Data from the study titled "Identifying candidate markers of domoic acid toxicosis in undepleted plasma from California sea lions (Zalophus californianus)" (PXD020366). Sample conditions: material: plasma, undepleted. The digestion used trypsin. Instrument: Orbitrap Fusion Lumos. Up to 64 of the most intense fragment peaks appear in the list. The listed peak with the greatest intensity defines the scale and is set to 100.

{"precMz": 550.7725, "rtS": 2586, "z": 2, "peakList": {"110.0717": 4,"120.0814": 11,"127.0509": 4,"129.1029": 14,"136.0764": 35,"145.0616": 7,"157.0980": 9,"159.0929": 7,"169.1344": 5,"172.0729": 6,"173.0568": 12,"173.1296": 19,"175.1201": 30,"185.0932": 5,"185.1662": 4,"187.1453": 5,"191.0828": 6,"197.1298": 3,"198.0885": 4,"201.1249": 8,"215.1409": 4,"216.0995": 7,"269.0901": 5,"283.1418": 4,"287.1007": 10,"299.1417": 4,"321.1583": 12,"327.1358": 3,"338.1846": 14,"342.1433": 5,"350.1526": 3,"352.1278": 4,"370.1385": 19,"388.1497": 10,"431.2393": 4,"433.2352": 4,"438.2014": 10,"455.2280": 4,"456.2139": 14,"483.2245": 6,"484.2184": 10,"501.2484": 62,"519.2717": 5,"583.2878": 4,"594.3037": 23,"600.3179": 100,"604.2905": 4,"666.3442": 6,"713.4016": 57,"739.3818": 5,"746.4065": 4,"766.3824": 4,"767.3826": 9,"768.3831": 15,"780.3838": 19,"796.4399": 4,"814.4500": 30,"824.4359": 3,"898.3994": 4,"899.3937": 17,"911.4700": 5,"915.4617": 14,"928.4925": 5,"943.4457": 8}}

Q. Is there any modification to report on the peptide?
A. No, nothing to report.

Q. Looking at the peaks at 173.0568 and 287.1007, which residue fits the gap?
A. For a gap of 114.0439, the match is asparagine (N), with residue mass 114.0429.

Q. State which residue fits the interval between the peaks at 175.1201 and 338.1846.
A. The spacing of 163.0645 matches tyrosine (Y), whose residue mass is 163.0633.

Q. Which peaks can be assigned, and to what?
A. Y immonium = 136.0764 | a2 = 145.0616 | internal GN = 172.0729 | b2 = 173.0568 | y1 = 175.1201 | internal TL-CO = 187.1453 | internal TL-H2O = 197.1298 | internal NT-H2O = 198.0885 | internal TL = 215.1409 | internal NT = 216.0995 | b3-H2O = 269.0901 | b3 = 287.1007 | internal YY-CO = 299.1417 | y2-NH3 = 321.1583 | internal YY = 327.1358 | y2 = 338.1846 | b4-H2O = 370.1385 | b4 = 388.1497 | b5-H2O = 483.2245 | y3-NH3 = 484.2184 | y3 = 501.2484 | y4-NH3 = 583.2878 | y4 = 600.3179 | y5 = 713.4016 | y6-H2O = 796.4399 | y6 = 814.4500 | y7-NH3 = 911.4700 | y7 = 928.4925

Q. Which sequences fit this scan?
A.
1. DGNTLVYYR (99%)

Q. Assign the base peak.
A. m/z 600.3179 is y4: the last 4 residues (VYYR), charge 1+.